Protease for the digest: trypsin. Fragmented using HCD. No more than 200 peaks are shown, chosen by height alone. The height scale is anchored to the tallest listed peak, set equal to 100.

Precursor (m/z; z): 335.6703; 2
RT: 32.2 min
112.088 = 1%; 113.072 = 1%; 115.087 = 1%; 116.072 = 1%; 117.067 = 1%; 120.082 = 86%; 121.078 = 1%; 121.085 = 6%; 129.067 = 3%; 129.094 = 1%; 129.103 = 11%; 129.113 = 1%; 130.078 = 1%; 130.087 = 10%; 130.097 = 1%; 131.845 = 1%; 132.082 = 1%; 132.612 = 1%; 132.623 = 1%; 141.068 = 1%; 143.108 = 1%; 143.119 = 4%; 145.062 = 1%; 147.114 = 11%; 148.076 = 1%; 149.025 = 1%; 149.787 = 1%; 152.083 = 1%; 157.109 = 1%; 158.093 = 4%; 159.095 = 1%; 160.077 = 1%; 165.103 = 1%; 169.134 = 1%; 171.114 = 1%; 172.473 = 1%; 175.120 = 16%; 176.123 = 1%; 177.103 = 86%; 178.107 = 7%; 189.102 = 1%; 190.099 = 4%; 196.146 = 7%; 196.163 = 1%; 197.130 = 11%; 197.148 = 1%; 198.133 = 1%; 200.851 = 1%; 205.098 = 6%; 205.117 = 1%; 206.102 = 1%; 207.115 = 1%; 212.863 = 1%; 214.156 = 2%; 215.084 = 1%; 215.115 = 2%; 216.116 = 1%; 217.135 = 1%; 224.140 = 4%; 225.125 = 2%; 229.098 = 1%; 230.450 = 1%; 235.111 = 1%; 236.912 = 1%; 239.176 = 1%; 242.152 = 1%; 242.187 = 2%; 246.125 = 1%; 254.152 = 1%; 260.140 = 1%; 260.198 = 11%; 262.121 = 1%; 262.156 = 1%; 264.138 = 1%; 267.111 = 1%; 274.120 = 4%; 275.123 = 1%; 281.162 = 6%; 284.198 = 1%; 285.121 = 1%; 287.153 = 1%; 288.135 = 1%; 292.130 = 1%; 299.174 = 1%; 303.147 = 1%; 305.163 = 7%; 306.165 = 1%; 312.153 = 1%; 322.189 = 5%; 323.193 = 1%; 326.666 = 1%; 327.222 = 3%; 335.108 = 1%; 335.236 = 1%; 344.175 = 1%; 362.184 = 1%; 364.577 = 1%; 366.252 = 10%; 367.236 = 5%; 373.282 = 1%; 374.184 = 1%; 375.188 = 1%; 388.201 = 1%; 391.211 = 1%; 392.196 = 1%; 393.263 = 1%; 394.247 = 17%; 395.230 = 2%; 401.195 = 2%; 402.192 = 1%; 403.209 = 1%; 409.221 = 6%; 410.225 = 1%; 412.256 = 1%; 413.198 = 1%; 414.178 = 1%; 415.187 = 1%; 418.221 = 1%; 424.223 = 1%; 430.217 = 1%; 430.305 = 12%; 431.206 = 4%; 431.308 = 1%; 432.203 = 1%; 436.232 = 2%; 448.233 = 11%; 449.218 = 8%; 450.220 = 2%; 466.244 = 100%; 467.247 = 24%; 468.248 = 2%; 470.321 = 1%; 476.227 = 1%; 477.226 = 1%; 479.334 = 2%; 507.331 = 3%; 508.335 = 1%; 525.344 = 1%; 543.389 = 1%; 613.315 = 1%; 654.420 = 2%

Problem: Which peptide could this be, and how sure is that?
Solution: GFGSFR, probability 90%

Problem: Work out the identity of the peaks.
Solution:
imm R-NH3	112.088
internal GS-CO	117.067
imm F	120.082
imm F+i	121.085
imm R	129.113
internal GS	145.062
y1-H2O	157.109
y1-NH3	158.093
y1-NH3+i	159.095
y1	175.120
y1+i	176.123
a2	177.103
a2+i	178.107
b2	205.098
b2+i	206.102
internal SF-CO	207.115
internal SF	235.111
b3	262.121
internal FGS-H2O	274.120
internal FGS-H2O+i	275.123
internal FGS	292.130
y2-NH3	305.163
y2-NH3+i	306.165
y2	322.189
y2+i	323.193
prec-H2O²⁺	326.666
y3-H2O	391.211
y3-NH3	392.196
y3	409.221
y3+i	410.225
y4-H2O	448.233
y4-NH3	449.218
y4-NH3+i	450.220
y4	466.244
y4+i	467.247
y4+2i	468.248
y5	613.315